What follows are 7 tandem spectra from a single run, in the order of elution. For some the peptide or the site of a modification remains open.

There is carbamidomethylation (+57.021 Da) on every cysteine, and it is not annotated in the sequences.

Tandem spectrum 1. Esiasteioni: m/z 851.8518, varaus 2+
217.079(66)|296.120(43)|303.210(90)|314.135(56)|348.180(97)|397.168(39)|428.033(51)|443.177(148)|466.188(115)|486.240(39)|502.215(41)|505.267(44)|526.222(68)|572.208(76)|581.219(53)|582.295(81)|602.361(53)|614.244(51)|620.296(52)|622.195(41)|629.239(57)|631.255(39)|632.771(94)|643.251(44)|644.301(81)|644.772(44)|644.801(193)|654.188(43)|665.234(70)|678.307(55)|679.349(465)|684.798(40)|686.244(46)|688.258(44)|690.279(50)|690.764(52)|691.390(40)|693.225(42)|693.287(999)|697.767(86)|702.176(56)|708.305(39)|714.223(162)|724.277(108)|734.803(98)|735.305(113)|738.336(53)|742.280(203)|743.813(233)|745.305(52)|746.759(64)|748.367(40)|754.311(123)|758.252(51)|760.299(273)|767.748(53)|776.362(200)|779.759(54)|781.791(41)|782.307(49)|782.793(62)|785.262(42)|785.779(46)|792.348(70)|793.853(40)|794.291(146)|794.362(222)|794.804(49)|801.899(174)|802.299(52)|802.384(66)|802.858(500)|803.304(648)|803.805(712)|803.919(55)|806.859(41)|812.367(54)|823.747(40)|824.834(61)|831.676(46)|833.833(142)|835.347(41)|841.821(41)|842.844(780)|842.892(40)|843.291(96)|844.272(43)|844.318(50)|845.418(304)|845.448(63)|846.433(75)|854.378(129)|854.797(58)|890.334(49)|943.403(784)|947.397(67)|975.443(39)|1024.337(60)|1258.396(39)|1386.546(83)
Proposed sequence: ESTPSEEPS[Phospho]PPHNSK
ID confidence: very high
Calculated mass: 1701.6883 Da
Explained intensity: 46%
Fragment matches: 693.287: y12^2; 943.403: y8; 842.844: precursor-H2O^2; 802.858: precursor-H3PO4^2; 679.349: y6; 845.418: y8-H3PO4; 760.299: b7; 743.813: y13^2; 742.280: b7-H2O; 443.177: internal PSEE; 735.305: y13-NH3^2; 734.803: y13-H2O^2; 582.295: y5; 644.301: y12-H3PO4^2; 217.079: b2; 1024.337: b9; 314.135: internal PSE; 738.336: y14-H3PO4^2; 644.772: y11^2; 502.215: b5; 748.367: y7-H3PO4; 631.255: b6; 397.168: b4-H2O

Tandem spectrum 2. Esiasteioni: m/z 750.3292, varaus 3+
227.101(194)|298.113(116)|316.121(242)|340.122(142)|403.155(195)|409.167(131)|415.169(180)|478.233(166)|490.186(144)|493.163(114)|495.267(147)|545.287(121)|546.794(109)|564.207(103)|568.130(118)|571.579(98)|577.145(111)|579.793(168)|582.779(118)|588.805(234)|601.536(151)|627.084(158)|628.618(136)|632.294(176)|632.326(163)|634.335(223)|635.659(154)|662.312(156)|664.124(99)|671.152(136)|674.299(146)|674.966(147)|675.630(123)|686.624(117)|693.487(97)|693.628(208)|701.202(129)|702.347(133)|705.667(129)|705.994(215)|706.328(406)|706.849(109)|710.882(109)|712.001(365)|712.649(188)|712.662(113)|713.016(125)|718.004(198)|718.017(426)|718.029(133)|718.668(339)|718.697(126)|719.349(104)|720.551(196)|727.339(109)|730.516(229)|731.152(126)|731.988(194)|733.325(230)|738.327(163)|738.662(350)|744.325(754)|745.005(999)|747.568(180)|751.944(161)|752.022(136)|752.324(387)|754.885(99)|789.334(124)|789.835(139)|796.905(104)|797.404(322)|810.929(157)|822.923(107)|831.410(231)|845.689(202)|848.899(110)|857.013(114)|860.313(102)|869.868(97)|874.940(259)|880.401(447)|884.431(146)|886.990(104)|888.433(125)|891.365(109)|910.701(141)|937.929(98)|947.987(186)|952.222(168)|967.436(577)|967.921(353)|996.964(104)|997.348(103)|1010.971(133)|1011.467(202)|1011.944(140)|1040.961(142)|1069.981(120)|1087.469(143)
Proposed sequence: GGGGSSSS[Phospho]SSELSTPEKPPHQR
ID confidence: low
Also possible: GGGGSSSSSSELS[Phospho]TPEKPPHQR, very low; GGGGSSSSSS[Phospho]ELSTPEKPPHQR, very low; GGGGSSSSS[Phospho]SELSTPEKPPHQR, very low
Localization is not certain.
Fragment matches under the best match: 744.325: precursor-H2O^3; 967.436: y17^2; 880.401: y15^2; 874.940: y16-H3PO4^2; 316.121: b5; 588.805: y10^2; 831.410: y15-H3PO4^2; 634.335: y5; 1011.467: y18^2 13C; 403.155: b6; 579.793: y10-H2O^2; 490.186: b7; 1087.469: y21-H2O^2; 1010.971: y18^2; 545.287: y9^2; 298.113: b5-H2O; 796.905: y14^2

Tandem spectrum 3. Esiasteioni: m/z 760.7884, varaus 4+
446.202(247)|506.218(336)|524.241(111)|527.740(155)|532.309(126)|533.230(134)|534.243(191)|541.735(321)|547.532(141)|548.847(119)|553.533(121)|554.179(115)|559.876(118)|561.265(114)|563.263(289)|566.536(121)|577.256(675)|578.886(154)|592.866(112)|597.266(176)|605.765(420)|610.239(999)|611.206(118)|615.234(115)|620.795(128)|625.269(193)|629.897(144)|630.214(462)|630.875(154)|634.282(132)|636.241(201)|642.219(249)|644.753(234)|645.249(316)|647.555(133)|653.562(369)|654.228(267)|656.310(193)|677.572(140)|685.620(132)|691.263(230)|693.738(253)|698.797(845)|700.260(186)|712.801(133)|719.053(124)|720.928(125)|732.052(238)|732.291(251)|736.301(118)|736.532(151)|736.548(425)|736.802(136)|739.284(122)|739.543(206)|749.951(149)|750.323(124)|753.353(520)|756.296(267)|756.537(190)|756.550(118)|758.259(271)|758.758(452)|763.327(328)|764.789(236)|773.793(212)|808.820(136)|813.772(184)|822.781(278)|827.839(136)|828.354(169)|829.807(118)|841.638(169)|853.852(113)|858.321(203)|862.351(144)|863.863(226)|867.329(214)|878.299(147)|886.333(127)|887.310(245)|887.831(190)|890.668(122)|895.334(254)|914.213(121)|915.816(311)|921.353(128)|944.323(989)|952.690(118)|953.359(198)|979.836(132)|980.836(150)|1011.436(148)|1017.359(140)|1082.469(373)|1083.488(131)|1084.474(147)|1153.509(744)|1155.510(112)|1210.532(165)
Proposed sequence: SPEGPREEEAAGGEEES[Phospho]PDSS[Phospho]PHGEASR
ID confidence: moderate
Also possible: SPEGPREEEAAGGEEES[Phospho]PDS[Phospho]SPHGEASR, very low
Localization is not certain.
Fragment matches under the best match: 610.239: y11^2; 944.323: y17^2; 698.797: b14^2; 1153.509: b11; 577.256: b11^2; 753.353: b7; 758.758: y13^2 13C; 605.765: b12^2; 1082.469: b10; 653.562: y18^3; 506.218: b9^2; 763.327: b15^2; 541.735: b10^2; 645.249: y12-H3PO4^2 13C; 915.816: y16^2; 822.781: y14^2; 758.259: y13^2; 756.296: precursor-H2O^4; 895.334: y17-H3PO4^2; 693.738: y12^2; 887.310: y15^2; 644.753: y12-H3PO4^2; 773.793: y14-H3PO4^2; 858.321: y23^3; 625.269: b13-H2O^2; 656.310: y6; 756.537: precursor-NH3^4; 813.772: y14-H2O^2; 597.266: b12-NH3^2; 1210.532: b12; 1011.436: b9; 878.299: y15-H2O^2; 629.897: y17^3; 862.351: b17-H3PO4^2; 827.839: b16^2; 533.230: b10-NH3^2; 634.282: b13^2; 979.836: y18^2; 890.668: y24^3; 548.847: y14^3; 756.550: precursor-H2O^4 13C; 736.301: precursor-H3PO4^4; 952.690: y26^3

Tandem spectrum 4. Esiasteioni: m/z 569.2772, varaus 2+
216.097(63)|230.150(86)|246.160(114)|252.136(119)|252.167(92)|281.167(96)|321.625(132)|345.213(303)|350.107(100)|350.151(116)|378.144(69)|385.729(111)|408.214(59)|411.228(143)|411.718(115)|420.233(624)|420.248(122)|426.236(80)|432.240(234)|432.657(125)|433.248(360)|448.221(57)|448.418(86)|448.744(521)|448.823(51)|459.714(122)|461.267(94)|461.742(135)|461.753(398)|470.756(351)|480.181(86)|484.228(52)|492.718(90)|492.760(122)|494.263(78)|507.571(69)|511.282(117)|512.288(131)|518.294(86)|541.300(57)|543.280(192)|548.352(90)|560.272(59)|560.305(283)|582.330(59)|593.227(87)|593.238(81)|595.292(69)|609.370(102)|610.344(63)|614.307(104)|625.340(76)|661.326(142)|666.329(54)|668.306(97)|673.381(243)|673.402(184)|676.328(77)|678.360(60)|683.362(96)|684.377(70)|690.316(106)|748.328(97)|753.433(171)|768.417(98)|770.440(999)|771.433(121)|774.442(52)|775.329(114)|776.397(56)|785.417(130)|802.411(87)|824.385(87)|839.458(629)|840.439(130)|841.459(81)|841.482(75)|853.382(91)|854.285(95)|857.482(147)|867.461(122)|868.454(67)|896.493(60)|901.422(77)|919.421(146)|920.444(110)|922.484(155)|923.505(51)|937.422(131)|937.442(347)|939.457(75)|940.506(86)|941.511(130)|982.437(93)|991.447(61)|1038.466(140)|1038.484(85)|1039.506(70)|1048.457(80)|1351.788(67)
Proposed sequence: VTS[Phospho]PLQSPTK
ID confidence: very high
Calculated mass: 1136.5479 Da
Explained intensity: 38%
Fragment matches: 770.440: y7; 839.458: y8-H3PO4; 420.233: y8-H3PO4^2; 470.756: y9-H3PO4^2; 937.442: y8; 345.213: y3; 560.305: y5; 673.381: y6; 432.240: y4; 543.280: y5-NH3; 919.421: y8-H2O; 775.329: b7-H2O; 385.729: y7^2; 350.107: b3-H2O; 230.150: y2-H2O; 940.506: y9-H3PO4; 1038.484: y9; 426.236: internal PLQS; 378.144: internal S[Phospho]PL; 991.447: b9; 560.272: precursor-H2O^2

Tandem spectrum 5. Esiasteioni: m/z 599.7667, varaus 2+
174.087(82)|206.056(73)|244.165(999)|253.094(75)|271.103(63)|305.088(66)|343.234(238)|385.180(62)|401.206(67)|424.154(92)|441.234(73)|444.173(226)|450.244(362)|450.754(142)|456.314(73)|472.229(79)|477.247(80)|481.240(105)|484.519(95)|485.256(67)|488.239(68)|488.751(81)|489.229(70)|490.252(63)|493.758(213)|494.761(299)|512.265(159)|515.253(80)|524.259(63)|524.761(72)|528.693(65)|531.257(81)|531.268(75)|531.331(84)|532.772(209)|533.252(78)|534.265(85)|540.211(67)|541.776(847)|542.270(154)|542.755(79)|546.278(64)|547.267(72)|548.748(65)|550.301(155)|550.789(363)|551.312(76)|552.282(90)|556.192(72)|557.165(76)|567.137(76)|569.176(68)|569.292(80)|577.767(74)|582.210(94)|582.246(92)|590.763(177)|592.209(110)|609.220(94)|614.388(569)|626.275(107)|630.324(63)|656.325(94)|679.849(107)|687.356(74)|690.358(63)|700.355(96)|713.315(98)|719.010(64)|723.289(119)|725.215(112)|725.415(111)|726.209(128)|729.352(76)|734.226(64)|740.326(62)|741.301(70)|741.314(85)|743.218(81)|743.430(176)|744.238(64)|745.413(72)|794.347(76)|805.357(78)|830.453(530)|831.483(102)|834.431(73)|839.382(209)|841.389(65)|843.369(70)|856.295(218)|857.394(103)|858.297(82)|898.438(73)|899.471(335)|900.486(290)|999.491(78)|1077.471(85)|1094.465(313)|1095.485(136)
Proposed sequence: NSS[Phospho]SESAIVPK
ID confidence: moderate
Also possible: NS[Phospho]SSESAIVPK, very low
Localization is not certain.
Fragment matches under the best match: 244.165: y2; 614.388: y6; 830.453: y8; 550.789: precursor-H3PO4^2; 450.244: y9-H3PO4^2; 899.471: y9-H3PO4; 343.234: y3; 856.295: b8; 493.758: y10-H3PO4^2; 590.763: precursor-H2O^2; 743.430: y7; 726.209: b7-NH3; 725.215: b7-H2O; 725.415: y7-H2O; 857.394: b9-H3PO4; 174.087: a2; 743.218: b7; 542.755: y10^2; 567.137: b5-H2O; 456.314: y4; 271.103: b3-H3PO4

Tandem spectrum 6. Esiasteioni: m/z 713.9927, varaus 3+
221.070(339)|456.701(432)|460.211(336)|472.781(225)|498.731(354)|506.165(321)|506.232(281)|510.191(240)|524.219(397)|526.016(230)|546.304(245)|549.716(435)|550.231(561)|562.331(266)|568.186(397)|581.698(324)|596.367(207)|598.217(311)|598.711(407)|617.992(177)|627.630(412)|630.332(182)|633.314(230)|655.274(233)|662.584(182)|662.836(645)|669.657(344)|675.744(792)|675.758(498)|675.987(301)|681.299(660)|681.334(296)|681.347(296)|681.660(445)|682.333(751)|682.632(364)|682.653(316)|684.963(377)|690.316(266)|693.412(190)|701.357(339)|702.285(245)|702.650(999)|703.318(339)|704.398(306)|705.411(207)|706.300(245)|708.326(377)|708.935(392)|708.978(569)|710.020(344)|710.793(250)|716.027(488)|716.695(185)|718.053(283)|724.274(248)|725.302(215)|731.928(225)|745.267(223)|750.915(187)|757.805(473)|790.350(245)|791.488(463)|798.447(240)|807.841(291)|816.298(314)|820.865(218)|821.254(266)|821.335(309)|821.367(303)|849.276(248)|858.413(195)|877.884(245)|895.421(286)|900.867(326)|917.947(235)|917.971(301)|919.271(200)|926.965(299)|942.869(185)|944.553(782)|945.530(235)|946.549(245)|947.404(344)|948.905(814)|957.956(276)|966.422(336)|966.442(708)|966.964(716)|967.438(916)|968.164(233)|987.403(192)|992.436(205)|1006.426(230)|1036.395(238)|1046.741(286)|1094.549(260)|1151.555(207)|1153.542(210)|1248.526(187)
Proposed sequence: AHGCFQDGRS[Phospho]PGPPPPVGVK
ID confidence: high
Calculated mass: 2138.9721 Da
Explained intensity: 20%
Fragment matches: 944.553: y10; 966.442: y18^2; 662.836: y13^2; 675.758: b12^2; 549.716: b10-H3PO4^2; 598.711: b10^2; 708.326: precursor-NH3^3; 816.298: b7; 821.335: b15^2; 821.367: b16-H3PO4^2 13C; 681.334: precursor-H3PO4^3; 690.316: y19^3; 1094.549: y11-NH3; 724.274: b13^2; 472.781: y10^2; 820.865: b16-H3PO4^2; 596.367: y6; 693.412: y7

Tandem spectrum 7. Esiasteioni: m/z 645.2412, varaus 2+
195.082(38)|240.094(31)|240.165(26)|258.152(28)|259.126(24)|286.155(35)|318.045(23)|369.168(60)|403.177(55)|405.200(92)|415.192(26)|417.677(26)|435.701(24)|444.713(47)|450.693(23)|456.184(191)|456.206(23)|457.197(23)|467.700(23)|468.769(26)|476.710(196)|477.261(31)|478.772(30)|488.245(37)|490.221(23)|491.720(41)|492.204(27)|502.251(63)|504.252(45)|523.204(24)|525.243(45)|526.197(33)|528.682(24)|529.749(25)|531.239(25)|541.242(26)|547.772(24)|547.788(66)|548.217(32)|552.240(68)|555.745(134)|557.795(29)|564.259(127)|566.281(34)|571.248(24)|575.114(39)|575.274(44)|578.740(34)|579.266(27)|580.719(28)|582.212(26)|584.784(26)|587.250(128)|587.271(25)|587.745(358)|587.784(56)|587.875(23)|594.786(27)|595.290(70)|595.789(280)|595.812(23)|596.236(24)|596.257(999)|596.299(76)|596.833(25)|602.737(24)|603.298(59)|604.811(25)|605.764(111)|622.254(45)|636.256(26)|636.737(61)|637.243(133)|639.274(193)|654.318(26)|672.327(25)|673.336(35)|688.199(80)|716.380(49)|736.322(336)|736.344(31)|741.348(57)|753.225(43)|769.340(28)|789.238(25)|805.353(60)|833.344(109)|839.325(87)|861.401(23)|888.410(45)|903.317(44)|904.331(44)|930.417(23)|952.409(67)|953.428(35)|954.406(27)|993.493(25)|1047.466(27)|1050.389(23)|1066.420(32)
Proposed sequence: [Gln->pyro-Glu]-QQFS[Phospho]PSM[Oxidation]TER
ID confidence: very high
Calculated mass: 1288.4795 Da
Explained intensity: 41%
Fragment matches: 596.257: precursor-H3PO4^2; 736.322: y6; 476.710: y8-H3PO4^2; 639.274: y5; 456.184: b4-H3PO4; 405.200: y3; 839.325: y7-CH4SO; 552.240: y4; 952.409: y8-H3PO4; 636.737: precursor-NH3^2; 805.353: y7-H3PO4; 403.177: y7-H3PO4^2; 622.254: y5-NH3; 575.274: y5-CH4SO; 903.317: y7; 488.245: y4-CH4SO; 240.094: b2; 580.719: y9-H2O^2; 672.327: y6-CH4SO; 1050.389: y8

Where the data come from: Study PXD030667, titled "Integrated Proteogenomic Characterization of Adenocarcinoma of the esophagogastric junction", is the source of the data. Species of origin: Homo sapiens. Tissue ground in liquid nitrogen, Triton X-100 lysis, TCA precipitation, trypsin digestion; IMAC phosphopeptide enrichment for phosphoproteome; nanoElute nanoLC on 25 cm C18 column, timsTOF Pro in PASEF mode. Peptides were generated by digestion with trypsin.